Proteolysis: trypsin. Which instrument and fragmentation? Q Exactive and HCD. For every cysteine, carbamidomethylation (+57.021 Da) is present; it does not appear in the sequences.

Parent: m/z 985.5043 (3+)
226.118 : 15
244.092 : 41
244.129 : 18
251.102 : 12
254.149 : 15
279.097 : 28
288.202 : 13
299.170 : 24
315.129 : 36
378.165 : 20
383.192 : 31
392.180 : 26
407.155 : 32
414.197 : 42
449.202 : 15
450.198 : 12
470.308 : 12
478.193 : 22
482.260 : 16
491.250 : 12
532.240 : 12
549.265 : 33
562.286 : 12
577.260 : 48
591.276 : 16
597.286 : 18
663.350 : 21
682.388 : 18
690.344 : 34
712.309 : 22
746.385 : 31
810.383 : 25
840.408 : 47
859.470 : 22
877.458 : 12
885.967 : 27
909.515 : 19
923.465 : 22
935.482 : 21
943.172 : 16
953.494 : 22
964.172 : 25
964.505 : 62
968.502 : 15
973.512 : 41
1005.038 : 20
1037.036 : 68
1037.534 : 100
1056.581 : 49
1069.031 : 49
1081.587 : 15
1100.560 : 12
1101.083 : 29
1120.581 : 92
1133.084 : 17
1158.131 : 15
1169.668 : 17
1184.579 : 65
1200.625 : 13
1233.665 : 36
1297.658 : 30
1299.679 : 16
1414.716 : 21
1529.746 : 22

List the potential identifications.
1. VAQDYIKPGVEVDDKIFNLM[Oxidation]EM[Oxidation]VIR | almost certain, 99%

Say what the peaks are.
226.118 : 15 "unknown"
244.092 : 41 "unknown"
244.129 : 18 "unknown"
251.102 : 12 "unknown"
254.149 : 15 "PGV internal"
279.097 : 28 "unknown"
288.202 : 13 "y2"
299.170 : 24 "b3"
315.129 : 36 "AQD internal"
378.165 : 20 "unknown"
383.192 : 31 "PGVE internal"
392.180 : 26 "DYI internal"
407.155 : 32 "QDY internal"
414.197 : 42 "b4"
449.202 : 15 "unknown"
450.198 : 12 "unknown"
470.308 : 12 "y4-CH4SO"
478.193 : 22 "AQDY internal"
482.260 : 16 "PGVEV internal"
491.250 : 12 "unknown"
532.240 : 12 "unknown"
549.265 : 33 "a5"
562.286 : 12 "unknown"
577.260 : 48 "b5"
591.276 : 16 "unknown"
597.286 : 18 "PGVEVD internal"
663.350 : 21 "y5"
682.388 : 18 "unknown"
690.344 : 34 "b6"
712.309 : 22 "unknown"
746.385 : 31 "y6-CH4SO"
810.383 : 25 "y6"
840.408 : 47 "unknown"
859.470 : 22 "y7-CH4SO"
877.458 : 12 "b16-NH3 2+"
885.967 : 27 "b16 2+"
909.515 : 19 "unknown"
923.465 : 22 "y7"
935.482 : 21 "unknown"
943.172 : 16 "unknown"
953.494 : 22 "unknown"
964.172 : 25 "prec-CH4SO 3+"
964.505 : 62 "prec-CH4SO 3+ iso1"
968.502 : 15 "unknown"
973.512 : 41 "y8-CH4SO"
1005.038 : 20 "unknown"
1037.036 : 68 "y18-CH4SO 2+"
1037.534 : 100 "y18-CH4SO 2+ iso1"
1056.581 : 49 "unknown"
1069.031 : 49 "y18 2+"
1081.587 : 15 "unknown"
1100.560 : 12 "unknown"
1101.083 : 29 "y19-CH4SO 2+"
1120.581 : 92 "y9-CH4SO"
1133.084 : 17 "y19 2+"
1158.131 : 15 "unknown"
1169.668 : 17 "unknown"
1184.579 : 65 "y9"
1200.625 : 13 "b11"
1233.665 : 36 "y10-CH4SO"
1297.658 : 30 "y10"
1299.679 : 16 "unknown"
1414.716 : 21 "b13"
1529.746 : 22 "b14"

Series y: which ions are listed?
y2, y5, y6, y7, y9, y10, y18 and y19.

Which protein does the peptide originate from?
F420-non-reducing hydrogenase subunit A (mvhA, Q50783, Methanothermobacter thermautotrophicus), residues 413 to 437.

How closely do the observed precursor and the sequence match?
Referenced to the computed m/z of 985.5049, the error is -0.6 ppm.